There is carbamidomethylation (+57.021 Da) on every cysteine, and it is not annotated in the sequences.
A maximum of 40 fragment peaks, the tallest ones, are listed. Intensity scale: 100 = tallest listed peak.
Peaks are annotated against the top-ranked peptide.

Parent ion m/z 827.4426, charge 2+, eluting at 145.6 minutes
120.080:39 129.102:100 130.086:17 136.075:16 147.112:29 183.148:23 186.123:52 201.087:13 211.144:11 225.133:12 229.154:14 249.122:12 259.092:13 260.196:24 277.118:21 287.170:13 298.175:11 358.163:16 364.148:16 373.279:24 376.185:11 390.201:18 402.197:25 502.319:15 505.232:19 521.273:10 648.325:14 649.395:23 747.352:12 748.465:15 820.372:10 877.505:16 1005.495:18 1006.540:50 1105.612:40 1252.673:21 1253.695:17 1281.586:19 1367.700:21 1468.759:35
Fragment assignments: {"y1 +K": 147.112, "y2 +I": 260.196, "y3 +L": 373.279, "y4 +E": 502.319, "y5 +F": 649.395, "y6 +V": 748.465, "y7 +E": 877.505, "y8 +E": 1006.540, "y9 +V": 1105.612, "y10 +F": 1252.673, "y11 +D": 1367.700, "y12 +T": 1468.759, "b2 +GK": 186.123, "b3 +T": 287.170, "b4 +D": 402.197, "b6 +FV": 648.325, "b9 +EEV": 1005.495, "b11 +FE": 1281.586, "y1-H2O": 129.102, "y1-NH3": 130.086, "internal FE-CO": 249.122, "internal EE": 259.092, "internal FE": 277.118, "internal VEE": 358.163, "internal TDF": 364.148, "internal FVE": 376.185, "internal FEL": 390.201, "immonium F": 120.080}
Best match: GKTDFVEEVFELIK
Confidence: 99%
Molecular formula: C77H120N16O24
Mass error: +2.7 ppm
Explained intensity: 81%
Cleavages seen: 12 of 13
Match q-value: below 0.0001
Precursor neutral mass: 1652.871 Da
Residues whose order the peaks leave open: G1-K2

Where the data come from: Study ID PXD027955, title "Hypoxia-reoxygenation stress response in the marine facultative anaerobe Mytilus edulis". Taxonomy: Mytilus edulis. Sample details: material: digestive gland mitochondria; extract: phosphoprotein enrichment; treatment: normoxic control. The sample was digested using trypsin. Instrument used: Q Exactive.